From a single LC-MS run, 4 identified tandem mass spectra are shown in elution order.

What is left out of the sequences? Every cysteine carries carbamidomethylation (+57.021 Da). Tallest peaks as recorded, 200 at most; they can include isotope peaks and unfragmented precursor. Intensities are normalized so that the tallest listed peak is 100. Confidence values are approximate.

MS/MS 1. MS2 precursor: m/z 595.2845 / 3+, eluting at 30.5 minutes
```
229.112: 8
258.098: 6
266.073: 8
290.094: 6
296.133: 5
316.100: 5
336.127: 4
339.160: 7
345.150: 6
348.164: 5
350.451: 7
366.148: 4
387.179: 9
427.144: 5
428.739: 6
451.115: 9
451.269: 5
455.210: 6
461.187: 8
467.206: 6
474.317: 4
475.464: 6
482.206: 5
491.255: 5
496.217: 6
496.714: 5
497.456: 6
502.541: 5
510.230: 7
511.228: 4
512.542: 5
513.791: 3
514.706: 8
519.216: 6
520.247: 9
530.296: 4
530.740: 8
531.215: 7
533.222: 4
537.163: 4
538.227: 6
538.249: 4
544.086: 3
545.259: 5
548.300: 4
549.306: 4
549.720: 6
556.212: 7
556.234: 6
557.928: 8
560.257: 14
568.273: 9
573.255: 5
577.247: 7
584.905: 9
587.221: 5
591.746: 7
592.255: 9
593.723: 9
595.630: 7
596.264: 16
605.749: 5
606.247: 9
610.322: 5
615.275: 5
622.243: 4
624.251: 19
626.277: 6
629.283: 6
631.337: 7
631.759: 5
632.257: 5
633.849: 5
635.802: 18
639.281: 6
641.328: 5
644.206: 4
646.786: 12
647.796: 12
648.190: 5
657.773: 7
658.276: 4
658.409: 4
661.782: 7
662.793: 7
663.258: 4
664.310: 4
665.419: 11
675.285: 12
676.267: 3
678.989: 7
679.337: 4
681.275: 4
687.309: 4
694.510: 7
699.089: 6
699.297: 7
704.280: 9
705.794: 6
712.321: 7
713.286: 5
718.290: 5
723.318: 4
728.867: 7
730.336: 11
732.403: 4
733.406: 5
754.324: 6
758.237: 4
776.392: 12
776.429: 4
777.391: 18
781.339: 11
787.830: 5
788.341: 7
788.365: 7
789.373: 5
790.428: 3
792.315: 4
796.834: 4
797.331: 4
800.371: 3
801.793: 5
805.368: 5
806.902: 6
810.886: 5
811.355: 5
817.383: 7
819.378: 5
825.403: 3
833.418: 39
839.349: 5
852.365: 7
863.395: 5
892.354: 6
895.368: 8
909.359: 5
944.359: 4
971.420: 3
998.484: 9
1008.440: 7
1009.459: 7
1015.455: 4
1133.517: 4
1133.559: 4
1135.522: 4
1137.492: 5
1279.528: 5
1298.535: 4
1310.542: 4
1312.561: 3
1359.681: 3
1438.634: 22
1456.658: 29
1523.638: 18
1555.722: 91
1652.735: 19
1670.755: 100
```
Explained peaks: y5 548.30 | y6 679.34 | y7 776.39 | y8 833.42 | y11^2 635.80 | y12^2 664.31 | y13 1456.66 | y14 1555.72 | y15 1670.76 | b7 788.37 | b9 1008.44 | b15^2 819.38 | y5-H2O 530.30 | y13-H2O 1438.63 | y15-H2O 1652.74 | b8-H2O^2 467.21 | internal EGHH 461.19 | b7 isotope 789.37
Proposed peptide: IDVEGHHYGPMSSQVK
Probability: 0.99

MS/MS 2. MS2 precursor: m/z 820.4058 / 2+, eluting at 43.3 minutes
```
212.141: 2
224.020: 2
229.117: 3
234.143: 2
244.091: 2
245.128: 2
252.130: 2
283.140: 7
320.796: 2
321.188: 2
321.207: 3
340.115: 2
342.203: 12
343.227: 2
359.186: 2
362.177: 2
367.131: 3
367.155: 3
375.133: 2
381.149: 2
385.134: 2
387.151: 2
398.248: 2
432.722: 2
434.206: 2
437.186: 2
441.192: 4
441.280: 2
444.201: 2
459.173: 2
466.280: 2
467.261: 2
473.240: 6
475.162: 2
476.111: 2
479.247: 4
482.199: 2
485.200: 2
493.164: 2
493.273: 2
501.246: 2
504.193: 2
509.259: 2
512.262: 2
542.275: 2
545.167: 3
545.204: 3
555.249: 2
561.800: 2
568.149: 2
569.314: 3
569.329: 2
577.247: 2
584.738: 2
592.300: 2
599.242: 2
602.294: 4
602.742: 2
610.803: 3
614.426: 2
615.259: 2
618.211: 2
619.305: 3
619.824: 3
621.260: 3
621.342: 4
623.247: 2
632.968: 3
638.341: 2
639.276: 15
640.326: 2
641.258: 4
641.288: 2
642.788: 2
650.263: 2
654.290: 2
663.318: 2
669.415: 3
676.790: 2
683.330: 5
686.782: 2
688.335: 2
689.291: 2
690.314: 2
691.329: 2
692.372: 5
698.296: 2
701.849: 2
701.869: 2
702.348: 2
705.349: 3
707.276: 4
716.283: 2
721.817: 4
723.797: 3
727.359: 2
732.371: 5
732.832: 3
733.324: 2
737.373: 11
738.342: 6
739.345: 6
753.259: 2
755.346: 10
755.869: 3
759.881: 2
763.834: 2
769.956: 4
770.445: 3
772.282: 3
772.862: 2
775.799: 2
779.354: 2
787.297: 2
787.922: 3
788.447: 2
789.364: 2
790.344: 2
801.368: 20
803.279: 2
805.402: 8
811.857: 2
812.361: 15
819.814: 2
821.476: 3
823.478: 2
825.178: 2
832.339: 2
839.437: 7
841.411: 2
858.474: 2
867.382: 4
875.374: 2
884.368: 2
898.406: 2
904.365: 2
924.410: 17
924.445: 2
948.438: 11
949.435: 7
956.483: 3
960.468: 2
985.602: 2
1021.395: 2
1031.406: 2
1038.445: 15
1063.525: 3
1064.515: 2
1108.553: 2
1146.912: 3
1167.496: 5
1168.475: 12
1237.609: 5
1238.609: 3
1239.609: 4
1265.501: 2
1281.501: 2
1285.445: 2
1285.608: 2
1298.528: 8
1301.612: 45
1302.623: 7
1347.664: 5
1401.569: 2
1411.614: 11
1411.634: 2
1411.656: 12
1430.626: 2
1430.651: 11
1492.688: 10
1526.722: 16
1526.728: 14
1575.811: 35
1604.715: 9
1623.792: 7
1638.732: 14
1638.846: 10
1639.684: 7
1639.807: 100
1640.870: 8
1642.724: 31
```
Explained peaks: y3 444.20 | y6 801.37 | y7 948.44 | y11 1301.61 | y13 1526.72 | b5 493.27 | b6 621.34 | b7 692.37 | b8 839.44 | y5-CH4SO 640.33 | y6-CH4SO 737.37 | y11-CH4SO 1237.61 | y11-NH3^2 642.79 | y13-NH3^2 755.35 | b3-H2O 321.19 | b13-H2O^2 738.34 | p 1639.81 | y7 isotope 949.44 | y11-CH4SO isotope 1238.61 | y11 isotope 1302.62
Proposed peptide: LPQPGQAFPLM[Oxidation]HCK
Probability: 0.90
Probable co-eluting peptide: VELMENGEVCSSASK/2 at m/z 820.37, with b2 229.12 | y2 234.14 | b3 342.20 | b4 473.24 | y5 479.25 | y6 639.28 | y8 867.38 | y9 924.41 | y10 1038.45 | y11 1167.50 | y12 1298.53 | y13 1411.61

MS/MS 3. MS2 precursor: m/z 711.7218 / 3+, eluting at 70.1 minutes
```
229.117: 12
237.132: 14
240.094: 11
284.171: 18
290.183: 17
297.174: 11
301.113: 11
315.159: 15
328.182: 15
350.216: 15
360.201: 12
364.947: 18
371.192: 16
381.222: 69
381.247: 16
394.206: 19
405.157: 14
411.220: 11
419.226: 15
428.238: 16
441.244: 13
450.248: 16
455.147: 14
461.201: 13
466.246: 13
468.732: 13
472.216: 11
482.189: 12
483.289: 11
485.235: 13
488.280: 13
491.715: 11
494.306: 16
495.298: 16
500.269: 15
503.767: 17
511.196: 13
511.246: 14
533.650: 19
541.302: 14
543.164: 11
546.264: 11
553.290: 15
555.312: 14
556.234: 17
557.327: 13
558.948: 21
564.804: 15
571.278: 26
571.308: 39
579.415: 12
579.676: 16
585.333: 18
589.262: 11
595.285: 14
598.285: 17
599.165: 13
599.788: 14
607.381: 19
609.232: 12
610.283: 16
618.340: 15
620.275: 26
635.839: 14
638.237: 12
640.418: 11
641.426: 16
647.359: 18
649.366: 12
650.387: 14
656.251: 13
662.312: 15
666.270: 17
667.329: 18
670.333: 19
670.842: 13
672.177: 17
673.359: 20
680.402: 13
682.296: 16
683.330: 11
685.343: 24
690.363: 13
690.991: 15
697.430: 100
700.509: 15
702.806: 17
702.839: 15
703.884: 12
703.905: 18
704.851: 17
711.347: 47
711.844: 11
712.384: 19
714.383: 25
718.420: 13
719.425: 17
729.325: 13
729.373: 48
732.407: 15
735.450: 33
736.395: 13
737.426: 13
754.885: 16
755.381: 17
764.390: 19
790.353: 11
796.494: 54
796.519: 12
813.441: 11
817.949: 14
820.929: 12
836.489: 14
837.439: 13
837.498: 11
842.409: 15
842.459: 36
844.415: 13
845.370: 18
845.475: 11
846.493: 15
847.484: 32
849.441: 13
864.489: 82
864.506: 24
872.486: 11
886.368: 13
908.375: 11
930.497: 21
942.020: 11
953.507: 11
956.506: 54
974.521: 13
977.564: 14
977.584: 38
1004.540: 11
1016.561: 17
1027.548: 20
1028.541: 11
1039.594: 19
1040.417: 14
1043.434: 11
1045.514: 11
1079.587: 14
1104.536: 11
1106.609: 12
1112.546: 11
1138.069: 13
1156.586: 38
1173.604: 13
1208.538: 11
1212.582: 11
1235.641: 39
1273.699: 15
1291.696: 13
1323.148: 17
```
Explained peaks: y2 284.17 | y3 381.22 | y4 494.31 | y5 607.38 | y6 735.45 | y7 864.49 | y8 977.58 | y9 1106.61 | y12 1291.70 | b4 500.27 | b5 571.31 | b7 729.37 | b8 842.46 | b9^2 450.25 | b10 956.51 | b11 1027.55 | b12 1156.59 | y6-NH3 718.42 | y7-H2O 846.49 | y12-H2O 1273.70 | b5-H2O 553.29 | b9-H2O^2 441.24 | b15-H2O^2 754.89 | b15-NH3^2 755.38 | internal LEQ 371.19
Proposed peptide: KELEATGLGGAELEQLLPHK
Probability: 0.99

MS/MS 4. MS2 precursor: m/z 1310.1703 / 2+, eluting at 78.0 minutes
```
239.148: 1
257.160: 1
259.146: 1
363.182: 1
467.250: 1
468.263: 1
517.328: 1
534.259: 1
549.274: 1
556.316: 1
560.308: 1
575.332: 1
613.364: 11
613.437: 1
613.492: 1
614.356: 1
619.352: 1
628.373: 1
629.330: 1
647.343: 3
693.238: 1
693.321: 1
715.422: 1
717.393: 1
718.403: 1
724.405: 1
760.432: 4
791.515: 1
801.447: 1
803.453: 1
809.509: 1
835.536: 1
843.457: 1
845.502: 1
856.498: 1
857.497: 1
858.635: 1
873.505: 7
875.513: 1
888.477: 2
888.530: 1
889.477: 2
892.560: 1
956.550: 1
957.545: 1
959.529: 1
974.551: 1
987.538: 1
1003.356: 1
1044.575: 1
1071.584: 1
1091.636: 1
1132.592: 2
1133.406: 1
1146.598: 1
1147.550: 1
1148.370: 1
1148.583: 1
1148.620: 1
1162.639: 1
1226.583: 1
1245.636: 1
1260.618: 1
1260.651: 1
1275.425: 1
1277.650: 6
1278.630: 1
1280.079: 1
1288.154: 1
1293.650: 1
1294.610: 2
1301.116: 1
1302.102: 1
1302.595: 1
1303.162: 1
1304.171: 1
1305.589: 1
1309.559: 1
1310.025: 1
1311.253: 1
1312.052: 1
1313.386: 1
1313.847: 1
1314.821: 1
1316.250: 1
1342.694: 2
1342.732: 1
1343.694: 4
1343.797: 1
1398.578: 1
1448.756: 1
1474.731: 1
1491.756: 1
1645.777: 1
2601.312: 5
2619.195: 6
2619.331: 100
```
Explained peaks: y5 613.36 | y7 801.45 | y8 888.48 | y9 987.54 | y10 1044.58 | y12 1245.64 | y13 1342.69 | y16 1645.78 | b5 534.26 | b6 647.34 | b7 760.43 | b8 873.51 | b9 974.55 | b11 1146.60 | b12 1277.65 | y2-H2O 257.16 | b6-H2O 629.33 | b8-CH4SO 809.51 | b9-H2O 956.55 | b10-H2O 1071.58 | a6 619.35 | p 2619.33 | y8 isotope 889.48
Proposed peptide: SVSM[Oxidation]IILLTDGMPNSGVSSTPQIQK
Probability: 0.90

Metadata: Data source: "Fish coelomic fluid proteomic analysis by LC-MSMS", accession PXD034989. enzyme=trypsin. Data were collected on timsTOF Pro.